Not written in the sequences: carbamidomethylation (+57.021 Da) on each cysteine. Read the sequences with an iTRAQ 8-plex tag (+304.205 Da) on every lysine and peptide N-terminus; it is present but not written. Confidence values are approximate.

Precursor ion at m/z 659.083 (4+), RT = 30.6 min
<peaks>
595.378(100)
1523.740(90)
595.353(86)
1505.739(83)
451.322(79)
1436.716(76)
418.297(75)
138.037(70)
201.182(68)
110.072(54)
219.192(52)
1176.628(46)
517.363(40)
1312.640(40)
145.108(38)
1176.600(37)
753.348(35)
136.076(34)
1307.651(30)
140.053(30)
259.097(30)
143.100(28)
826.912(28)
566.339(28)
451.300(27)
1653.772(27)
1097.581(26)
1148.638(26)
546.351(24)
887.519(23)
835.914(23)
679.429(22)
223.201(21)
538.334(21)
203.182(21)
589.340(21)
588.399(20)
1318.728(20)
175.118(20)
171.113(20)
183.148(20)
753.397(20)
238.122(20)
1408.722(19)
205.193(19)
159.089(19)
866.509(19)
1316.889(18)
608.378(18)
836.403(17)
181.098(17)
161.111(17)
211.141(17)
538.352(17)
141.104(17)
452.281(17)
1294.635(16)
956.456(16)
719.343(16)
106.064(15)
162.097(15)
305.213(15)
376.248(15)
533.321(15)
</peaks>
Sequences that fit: {"FRPPSASEMESFPTGLGSK": "very strong, 99%"}
Formula: C103[13C]14H185N29[15N]2O35S | Intensity explained: 35% | Bonds covered: 11 of 18 | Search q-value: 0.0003 | Protein match: Zinc finger CCCH domain-containing protein (Ahy_B09g099446, A0A444XUN6) | Residues: 23-41 | Protein's organism: Arachis hypogaea | Observed mass: 2632.303 Da
Identified fragments:
  305.21 intact tag
  451.32 y1
  452.28 b1
  538.35 y2
  595.38 y3
  608.38 b2
  826.91 b12-H2O++
  835.91 b12++
  866.51 y6
  956.46 y16-NH3++
  1148.64 a8
  1176.63 b8
  1307.65 b9
  1408.72 a10
  1436.72 b10
  1505.74 b11-H2O
  1523.74 b11
  1653.77 b12-NH3

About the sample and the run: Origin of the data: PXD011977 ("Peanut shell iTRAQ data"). Organism: Arachis hypogaea. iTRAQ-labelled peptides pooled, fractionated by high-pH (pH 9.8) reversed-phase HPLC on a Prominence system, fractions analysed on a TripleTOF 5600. The sample: run type: fraction series; material: shell; extract: high-pH reversed-phase peptide fraction; itraq channels: mixed treatment conditions. Digest: trypsin. Data acquired on TripleTOF 5600.